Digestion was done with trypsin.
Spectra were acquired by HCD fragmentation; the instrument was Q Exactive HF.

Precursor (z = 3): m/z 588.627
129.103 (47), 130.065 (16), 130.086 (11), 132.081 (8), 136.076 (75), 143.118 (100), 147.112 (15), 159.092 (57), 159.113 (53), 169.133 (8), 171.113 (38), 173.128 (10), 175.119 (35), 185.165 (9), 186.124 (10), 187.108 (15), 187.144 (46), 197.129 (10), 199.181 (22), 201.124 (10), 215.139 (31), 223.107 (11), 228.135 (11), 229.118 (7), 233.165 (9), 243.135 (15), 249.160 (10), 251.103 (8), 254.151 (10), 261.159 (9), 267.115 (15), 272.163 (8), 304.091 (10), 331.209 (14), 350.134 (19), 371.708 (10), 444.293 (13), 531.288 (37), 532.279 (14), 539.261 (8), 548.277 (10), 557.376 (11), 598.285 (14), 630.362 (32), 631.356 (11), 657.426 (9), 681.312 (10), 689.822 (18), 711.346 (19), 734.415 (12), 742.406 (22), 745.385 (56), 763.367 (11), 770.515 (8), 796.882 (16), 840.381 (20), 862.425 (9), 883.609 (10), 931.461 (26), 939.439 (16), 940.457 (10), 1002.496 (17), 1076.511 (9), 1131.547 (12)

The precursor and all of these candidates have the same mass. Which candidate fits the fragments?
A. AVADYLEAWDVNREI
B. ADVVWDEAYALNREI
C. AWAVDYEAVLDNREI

Answer: A
Counting the matched b and y ions gives 7 for A, 1 for B and 1 for C.

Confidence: 0.99
Peak annotations: [(136.076, "immonium Y"), (143.118, "a2"), (159.092, "immonium W"), (171.113, "b2"), (243.135, "y2-H2O"), (350.134, "int(ADY)"), (531.288, "y4"), (630.362, "y5"), (745.385, "y6"), (931.461, "y7"), (1002.496, "y8"), (1131.547, "y9")]
Likely interfering peptide: GITINTSHVEYSTANR (3+, m/z 588.30): y1 175.119, b3 272.163, y5 548.277, y6 711.346, y7 840.381, y9 1076.511